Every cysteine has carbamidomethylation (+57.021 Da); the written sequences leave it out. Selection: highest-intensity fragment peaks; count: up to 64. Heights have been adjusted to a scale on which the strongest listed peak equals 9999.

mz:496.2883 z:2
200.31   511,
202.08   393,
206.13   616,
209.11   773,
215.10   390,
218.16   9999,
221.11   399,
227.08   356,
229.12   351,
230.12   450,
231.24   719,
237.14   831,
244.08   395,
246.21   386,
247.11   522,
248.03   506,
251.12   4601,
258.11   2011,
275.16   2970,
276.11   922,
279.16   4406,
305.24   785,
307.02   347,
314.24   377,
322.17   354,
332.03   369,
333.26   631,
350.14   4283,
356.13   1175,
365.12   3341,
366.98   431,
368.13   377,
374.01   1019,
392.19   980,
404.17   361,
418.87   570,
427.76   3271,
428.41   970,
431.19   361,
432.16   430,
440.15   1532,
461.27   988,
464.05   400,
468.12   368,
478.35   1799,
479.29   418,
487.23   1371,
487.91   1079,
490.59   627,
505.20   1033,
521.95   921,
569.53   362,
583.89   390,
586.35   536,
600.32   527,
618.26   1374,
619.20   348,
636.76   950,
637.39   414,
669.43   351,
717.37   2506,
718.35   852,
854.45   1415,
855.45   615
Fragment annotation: 305.24 -> y3; 392.19 -> y4; 505.20 -> y5; 618.26 -> y6; 717.37 -> y7; 854.45 -> y8; 427.76 -> y8(2+); 275.16 -> b2; 374.01 -> b3; 230.12 -> y2-H2O; 350.14 -> y7-H2O(2+); 356.13 -> b3-H2O; 247.11 -> a2; 619.20 -> y6 iso1; 718.35 -> y7 iso1; 855.45 -> y8 iso1
Suggested sequence: HHVILSGTK
Confidence in the match: confident, 99%
PTMs: none
Formula: C44H74N14O12
Explained intensity: 32%
Backbone bonds with an ion: 6 of 8
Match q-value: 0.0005
Taxon: Bacillus subtilis
Termini: one end was not made by the enzyme
Stretches of unproven order: G7-K9

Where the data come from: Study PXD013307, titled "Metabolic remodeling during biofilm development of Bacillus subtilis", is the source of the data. Organism: Bacillus subtilis subsp. subtilis NCIB 3610 = ATCC 6051 = DSM 10. Digestion was done with trypsin. Precursor fragmentation: HCD. The fragment scans are low resolution (about ±0.5 m/z).